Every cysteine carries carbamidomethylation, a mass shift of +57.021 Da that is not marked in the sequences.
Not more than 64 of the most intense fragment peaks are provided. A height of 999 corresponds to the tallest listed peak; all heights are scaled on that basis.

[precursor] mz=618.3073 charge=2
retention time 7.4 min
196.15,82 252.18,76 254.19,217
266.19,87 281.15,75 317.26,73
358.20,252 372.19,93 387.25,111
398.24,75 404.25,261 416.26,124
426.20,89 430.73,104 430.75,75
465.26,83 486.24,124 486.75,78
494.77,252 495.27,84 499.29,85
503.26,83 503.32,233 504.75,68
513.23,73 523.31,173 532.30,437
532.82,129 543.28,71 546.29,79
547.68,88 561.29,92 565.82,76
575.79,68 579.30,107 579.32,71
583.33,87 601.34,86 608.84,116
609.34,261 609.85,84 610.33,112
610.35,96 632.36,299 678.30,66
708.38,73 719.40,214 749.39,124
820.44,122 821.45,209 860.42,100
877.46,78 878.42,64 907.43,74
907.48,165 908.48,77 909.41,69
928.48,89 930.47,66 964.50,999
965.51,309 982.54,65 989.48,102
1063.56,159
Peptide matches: {"ATVGSTSEVEQK": "firm, 99%"}
Modifications: none | Elemental formula: C50H86N14O22 | Theoretical neutral mass: 1234.6041 Da | Mass error: -3.3 ppm | Matched intensity: 49% | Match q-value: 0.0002 | Taxon: Saccharomyces cerevisiae | Measured neutral mass: 1234.600 Da | Peptide ends: one end was not made by the enzyme
Annotation: b3-H2O at 254.19, y3-NH3 at 387.25, b5-H2O at 398.24, y3 at 404.25, b5 at 416.26, y4-NH3 at 486.24, b6-H2O at 499.29, y4 at 503.32, y10++ at 532.30, prec-H2O++ at 609.34, y5 at 632.36, y6 at 719.40, y7 at 820.44, y8 at 907.48, y8 isotope at 908.48, y9 at 964.50, y9 isotope at 965.51, y10 at 1063.56

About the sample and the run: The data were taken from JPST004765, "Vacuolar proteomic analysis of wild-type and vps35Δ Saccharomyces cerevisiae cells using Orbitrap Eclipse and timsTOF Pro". In terms of species, the sample is from Saccharomyces cerevisiae. Recorded for this sample: strain: BY4741; material: isolated vacuoles; genotype: wild type; time: stationary phase. Proteins were digested with trypsin. Fragments were measured at unit resolution, so match them within 0.5 m/z.